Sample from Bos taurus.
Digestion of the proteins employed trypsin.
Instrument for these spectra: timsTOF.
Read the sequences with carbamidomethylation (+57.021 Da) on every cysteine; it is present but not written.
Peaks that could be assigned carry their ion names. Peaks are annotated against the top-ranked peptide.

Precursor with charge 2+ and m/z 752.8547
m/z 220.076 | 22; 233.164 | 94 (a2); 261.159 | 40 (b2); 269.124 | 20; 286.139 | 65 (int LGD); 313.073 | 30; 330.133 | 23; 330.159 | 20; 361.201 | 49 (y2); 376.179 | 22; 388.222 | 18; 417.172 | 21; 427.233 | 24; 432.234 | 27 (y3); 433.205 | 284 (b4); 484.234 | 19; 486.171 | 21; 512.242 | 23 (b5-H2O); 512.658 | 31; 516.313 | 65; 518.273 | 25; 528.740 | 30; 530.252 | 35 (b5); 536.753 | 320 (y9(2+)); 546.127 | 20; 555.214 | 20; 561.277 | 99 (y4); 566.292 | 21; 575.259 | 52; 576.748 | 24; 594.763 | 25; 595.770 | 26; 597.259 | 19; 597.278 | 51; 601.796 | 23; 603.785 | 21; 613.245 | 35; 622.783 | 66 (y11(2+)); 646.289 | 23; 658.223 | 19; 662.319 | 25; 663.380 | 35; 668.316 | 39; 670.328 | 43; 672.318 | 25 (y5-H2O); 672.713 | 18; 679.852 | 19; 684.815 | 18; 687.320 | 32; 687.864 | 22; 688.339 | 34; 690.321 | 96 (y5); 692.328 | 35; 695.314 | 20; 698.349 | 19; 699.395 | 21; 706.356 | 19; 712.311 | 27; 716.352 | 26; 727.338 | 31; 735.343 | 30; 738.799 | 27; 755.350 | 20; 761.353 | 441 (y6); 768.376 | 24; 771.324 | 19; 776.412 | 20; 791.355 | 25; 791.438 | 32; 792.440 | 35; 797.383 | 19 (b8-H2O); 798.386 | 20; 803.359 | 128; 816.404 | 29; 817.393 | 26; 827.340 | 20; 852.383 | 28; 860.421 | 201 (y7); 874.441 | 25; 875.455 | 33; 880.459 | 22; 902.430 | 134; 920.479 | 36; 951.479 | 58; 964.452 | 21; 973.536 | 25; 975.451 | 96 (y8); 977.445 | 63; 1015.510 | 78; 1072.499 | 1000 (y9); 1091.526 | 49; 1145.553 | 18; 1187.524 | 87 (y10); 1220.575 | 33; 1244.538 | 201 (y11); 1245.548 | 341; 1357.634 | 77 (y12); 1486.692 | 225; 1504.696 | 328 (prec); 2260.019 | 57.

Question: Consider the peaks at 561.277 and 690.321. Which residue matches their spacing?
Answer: Gap: 129.044 | Match: glutamate (E) | Residue mass: 129.043

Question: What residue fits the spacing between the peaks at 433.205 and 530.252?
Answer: Spacing 97.047 -> proline (P), residue mass 97.053.

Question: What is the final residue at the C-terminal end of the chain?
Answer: It is arginine (R).

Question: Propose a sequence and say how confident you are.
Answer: FLGDPDVAEEAWR (prob. 99%)

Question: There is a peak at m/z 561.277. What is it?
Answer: m/z 561.277 represents y4, namely the last 4 residues (EAWR), charge 1+.